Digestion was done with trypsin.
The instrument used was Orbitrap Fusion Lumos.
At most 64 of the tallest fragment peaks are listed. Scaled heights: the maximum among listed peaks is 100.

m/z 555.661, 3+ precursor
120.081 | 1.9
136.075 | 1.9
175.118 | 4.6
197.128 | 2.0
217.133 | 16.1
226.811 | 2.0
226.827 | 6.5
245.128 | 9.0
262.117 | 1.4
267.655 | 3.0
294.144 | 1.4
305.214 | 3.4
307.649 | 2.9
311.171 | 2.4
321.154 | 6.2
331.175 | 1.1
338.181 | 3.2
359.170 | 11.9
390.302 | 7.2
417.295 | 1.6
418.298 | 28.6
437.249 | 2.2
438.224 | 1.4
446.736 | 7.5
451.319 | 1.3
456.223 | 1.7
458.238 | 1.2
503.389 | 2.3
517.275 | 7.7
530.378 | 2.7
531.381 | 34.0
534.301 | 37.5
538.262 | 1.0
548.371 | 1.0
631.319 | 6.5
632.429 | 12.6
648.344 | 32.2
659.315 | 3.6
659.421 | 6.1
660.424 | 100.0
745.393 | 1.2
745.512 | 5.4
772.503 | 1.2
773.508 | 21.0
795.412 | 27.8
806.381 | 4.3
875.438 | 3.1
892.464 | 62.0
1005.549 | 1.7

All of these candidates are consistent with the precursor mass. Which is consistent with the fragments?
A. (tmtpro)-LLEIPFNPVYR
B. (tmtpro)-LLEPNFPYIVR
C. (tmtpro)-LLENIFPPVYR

A = (tmtpro)-LLEIPFNPVYR. Series b and y, matched ions: 14 for A, 5 for B and 9 for C.

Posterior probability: 0.99
Peak identities: 660.424 [b3]; 892.464 [y7]; 534.301 [y4]; 531.381 [b2]; 648.344 [y5]; 418.298 [b1]; 795.412 [y6]; 773.508 [b4]; 217.133 [internal PF-CO]; 632.429 [a3]; 359.170 [internal PFN]; 245.128 [internal PF]; 517.275 [y4-NH3]; 446.736 [y7^2+]; 390.302 [a1]; 631.319 [y5-NH3]; 321.154 [y2-NH3]; 745.512 [a4]; 175.118 [y1]; 305.214 [whole tag]; 338.181 [y2]; 875.438 [y7-NH3]; 267.655 [y4^2+]; 311.171 [internal NPV]; 503.389 [a2]; 437.249 [y3]; 197.128 [internal PV]; 120.081 [imm. F]; 136.075 [imm. Y]; 1005.549 [y8]; 456.223 [internal PFNP]; 262.117 [internal FN]; 438.224 [y7-NH3^2+]; 458.238 [internal FNPV]